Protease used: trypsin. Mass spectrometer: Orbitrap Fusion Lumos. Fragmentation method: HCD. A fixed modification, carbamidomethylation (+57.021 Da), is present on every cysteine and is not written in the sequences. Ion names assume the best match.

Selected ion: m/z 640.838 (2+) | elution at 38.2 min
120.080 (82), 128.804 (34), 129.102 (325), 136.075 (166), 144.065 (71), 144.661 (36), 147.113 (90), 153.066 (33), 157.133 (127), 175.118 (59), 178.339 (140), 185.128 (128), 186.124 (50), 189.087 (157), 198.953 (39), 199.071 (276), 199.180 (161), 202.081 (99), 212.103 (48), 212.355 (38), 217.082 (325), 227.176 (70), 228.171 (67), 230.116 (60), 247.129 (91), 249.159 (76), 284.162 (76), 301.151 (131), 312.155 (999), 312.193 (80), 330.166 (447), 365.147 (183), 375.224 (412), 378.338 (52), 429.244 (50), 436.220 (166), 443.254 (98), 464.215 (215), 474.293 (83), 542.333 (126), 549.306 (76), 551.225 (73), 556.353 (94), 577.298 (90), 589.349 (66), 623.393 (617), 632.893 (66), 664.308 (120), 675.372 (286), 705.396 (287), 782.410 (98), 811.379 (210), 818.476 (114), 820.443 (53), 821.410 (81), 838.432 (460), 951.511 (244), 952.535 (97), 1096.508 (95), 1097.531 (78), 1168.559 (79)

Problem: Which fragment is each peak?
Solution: b3-H2O+ = 312.155; y7+ = 838.432; b3+ = 330.166; y3+ = 375.224; b2+ = 217.082; y6+ = 675.372; b2-H2O+ = 199.071; y8+ = 951.511; internal YSNV = 464.215; internal YSN = 365.147; imm. Y = 136.075; internal LL-CO = 199.180; a2+ = 189.087; internal SNV = 301.151; internal SN = 202.081; b4+ = 443.254; y2+ = 247.129; y4+ = 474.293; y7-NH3+ = 821.410; internal LL = 227.176; internal VK = 228.171; internal SNVK = 429.244

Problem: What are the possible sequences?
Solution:
- DTLLYSNVKLD | very high

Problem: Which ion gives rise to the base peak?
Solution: The signal at m/z 312.155 is annotated b3-H2O+: the first 3 residues (DTL), charge 1+ after loss of water.

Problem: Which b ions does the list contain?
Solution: b2, b3 and b4.

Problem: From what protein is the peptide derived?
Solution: (thale cress) hypothetical protein (AT9943_LOCUS11916, A0A7G2EPA3), residues 354 to 364 (other genes whose proteins hold it: 1).

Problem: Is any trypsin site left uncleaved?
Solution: It contains 1, located after K9.